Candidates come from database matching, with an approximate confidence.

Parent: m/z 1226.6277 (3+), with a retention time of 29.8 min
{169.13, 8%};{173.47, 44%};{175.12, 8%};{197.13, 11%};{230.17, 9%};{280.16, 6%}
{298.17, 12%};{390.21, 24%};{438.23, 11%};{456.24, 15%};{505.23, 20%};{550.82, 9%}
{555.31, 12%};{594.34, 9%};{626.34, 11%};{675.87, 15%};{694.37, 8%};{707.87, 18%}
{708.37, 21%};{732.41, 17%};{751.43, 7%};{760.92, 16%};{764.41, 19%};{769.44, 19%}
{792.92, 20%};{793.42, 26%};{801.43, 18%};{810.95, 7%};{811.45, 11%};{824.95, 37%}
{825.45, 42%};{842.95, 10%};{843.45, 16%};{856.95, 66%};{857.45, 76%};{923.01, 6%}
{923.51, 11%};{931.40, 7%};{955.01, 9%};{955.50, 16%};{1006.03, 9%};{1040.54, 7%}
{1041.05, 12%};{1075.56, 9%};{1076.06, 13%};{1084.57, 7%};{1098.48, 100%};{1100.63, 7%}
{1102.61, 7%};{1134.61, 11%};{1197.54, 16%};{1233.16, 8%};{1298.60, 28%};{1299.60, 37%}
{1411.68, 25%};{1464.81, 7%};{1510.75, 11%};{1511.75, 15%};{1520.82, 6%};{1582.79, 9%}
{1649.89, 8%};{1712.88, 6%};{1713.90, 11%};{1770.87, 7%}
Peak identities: 175.12 y(1) +R, 390.21 y(3) +SQ, 505.23 y(4) +D, 1098.48 y(9), 1197.54 y(10) +V, 1298.60 y(11) +T, 1411.68 y(12) +I, 1510.75 y(13) +V, 626.34 b(7)^2, 707.87 b(8)^2 +Y, 764.41 b(9)^2 +L, 792.92 b(10)^2 +G, 1712.88 b(11) +Q, 856.95 b(11)^2, 955.01 b(13)^2 +PV, 1084.57 b(16)^2 +TSA, 1100.63 b(6)-CH4SO, 1040.54 b(15)-NH3^2, 1075.56 b(16)-H2O^2, 1520.82 b(24)-H2O^2, 280.16 int PVT-H2O, 298.17 int PVT, 456.24 int PVTSA, 555.31 int PVTSAV, 230.17 cleaved tag, 708.37 b(8)^2 M+1, 793.42 b(10)^2 M+1, 857.45 b(11)^2 M+1, 1041.05 b(15)-NH3^2 M+1, 1076.06 b(16)-H2O^2 M+1, 1299.60 y(11) M+1, 1511.75 y(13) M+1
Putative peptide: [TMT6plex]-M[Oxidation]K[TMT6plex]ETAESYLGQPVTSAVITVPAYFN[Deamidated]DSQR
Confidence in the match: fairly high
Molecular formula: C157[13C]8H259N37[15N]2O53S
Calculated monoisotopic mass: 3676.8700 Da
Explained intensity: 61%
Backbone bonds with an ion: 14 of 28
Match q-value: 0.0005
Taxon: Chaetomium thermophilum
Precursor neutral mass: 3676.861 Da
Stretches of unproven order: M1-S7, P12-V13, T14-A16, P21-N25, S27-Q28

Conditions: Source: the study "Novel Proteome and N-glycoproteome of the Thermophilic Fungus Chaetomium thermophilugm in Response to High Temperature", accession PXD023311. Organism: Thermochaetoides thermophila. Recorded for this sample: strain: CGMCC 3.17990; material: mycelium; medium: CCM medium; time: 3 days growth; temperature: 30, 50 and 55 °C mixed in one TMT set; fraction: 5. Proteins were subjected to digestion with trypsin. The peptide ions were fragmented by HCD; the mass spectrometer was Q Exactive Plus.